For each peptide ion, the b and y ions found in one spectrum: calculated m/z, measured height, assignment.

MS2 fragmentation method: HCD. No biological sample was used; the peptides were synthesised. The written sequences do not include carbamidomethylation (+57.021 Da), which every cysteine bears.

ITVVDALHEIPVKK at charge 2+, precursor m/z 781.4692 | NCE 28
147.113 | 23 (y1) / 215.139 | 37 (b2) / 275.208 | 39 (y2) / 314.207 | 11 (b3) / 471.329 | 100 (y4) / 584.413 | 8 (y5) / 599.340 | 9 (b6) / 624.869 | 33 (y11++) /
674.403 | 63 (y12++) / 713.456 | 20 (y6) / 724.927 | 37 (y13++) / 849.483 | 18 (b8) / 850.515 | 58 (y7) / 963.599 | 9 (y8) / 978.525 | 43 (b9) / 1034.636 | 22 (y9) /
1091.609 | 85 (b10) / 1149.663 | 52 (y10) / 1248.731 | 34 (y11) / 1287.731 | 40 (b12) / 1347.799 | 17 (y12)

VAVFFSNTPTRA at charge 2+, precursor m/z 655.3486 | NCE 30
171.113 | 71 (b2) / 270.181 | 48 (b3) / 417.250 | 7 (b4) / 444.257 | 36 (y4) / 447.227 | 4 (y8++) / 520.762 | 6 (y9++) / 545.304 | 10 (y5) / 564.318 | 2 (b5) /
570.296 | 2 (y10++) / 659.347 | 21 (y6) / 746.379 | 74 (y7) / 893.448 | 100 (y8) / 1040.516 | 89 (y9) / 1139.584 | 19 (y10) / 1210.621 | 6 (y11)

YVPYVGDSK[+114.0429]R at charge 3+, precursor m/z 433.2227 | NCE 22
263.139 | 14 (b2) / 360.192 | 5 (b3) / 388.206 | 2 (y6++) / 469.738 | 2 (y7++) / 504.289 | 3 (y3) / 518.265 | 100 (y8++) / 523.255 | 1 (b4) / 567.799 | 2 (y9++) /
619.316 | 2 (y4) / 676.337 | 14 (y5) / 775.406 | 16 (y6) / 938.469 | 4 (y7)

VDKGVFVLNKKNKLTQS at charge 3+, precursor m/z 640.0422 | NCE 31
106.050 | 7 (y1) / 215.103 | 19 (b2) / 234.108 | 14 (y2) / 335.156 | 12 (y3) / 343.198 | 7 (b3) / 400.219 | 19 (b4) / 409.740 | 5 (y7++) / 448.240 | 2 (y4) /
473.788 | 7 (y8++) / 499.287 | 12 (b5) / 530.809 | 5 (y9++) / 576.335 | 5 (y5) / 587.351 | 12 (y10++) / 614.874 | 5 (b11++) / 636.885 | 9 (y11++) / 646.356 | 14 (b6) /
690.378 | 14 (y6) / 710.420 | 42 (y12++) / 735.943 | 26 (b13++) / 745.424 | 14 (b7) / 759.954 | 12 (y13++) / 788.464 | 100 (y14++) / 792.485 | 9 (b14++) / 818.473 | 19 (y7) /
843.009 | 9 (b15++) / 852.512 | 37 (y15++) / 858.508 | 7 (b8) / 910.025 | 28 (y16++) / 946.568 | 5 (y8) / 1060.611 | 9 (y9) / 1173.695 | 5 (y10)

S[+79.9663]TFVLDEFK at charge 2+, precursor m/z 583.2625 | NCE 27
147.113 | 14 (y1) / 269.053 | 3 (b2) / 294.181 | 22 (y2) / 416.122 | 14 (b3) / 423.224 | 8 (y3) / 449.239 | 11 (y7++) / 515.190 | 5 (b4) / 538.251 | 19 (y4) /
651.335 | 64 (y5) / 750.403 | 100 (y6) / 897.472 | 27 (y7) / 998.519 | 4 (y8)

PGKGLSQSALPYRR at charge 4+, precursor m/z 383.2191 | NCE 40
155.081 | 7 (b2) / 175.119 | 100 (y1) / 227.145 | 2 (b5++) / 270.661 | 1 (b6++) / 283.176 | 11 (b3) / 296.172 | 73 (y4++) / 331.220 | 3 (y2) / 340.198 | 17 (b4) /
352.714 | 23 (y5++) / 388.232 | 21 (y6++) / 431.748 | 49 (y7++) / 453.282 | 4 (b5) / 494.283 | 4 (y3) / 495.778 | 7 (y8++) / 539.294 | 10 (y9++) / 540.314 | 2 (b6) /
591.336 | 29 (y4) / 595.836 | 2 (y10++) / 624.346 | 11 (y11++) / 688.394 | 6 (y12++) / 704.420 | 3 (y5) / 775.457 | 2 (y6) / 862.489 | 2 (y7)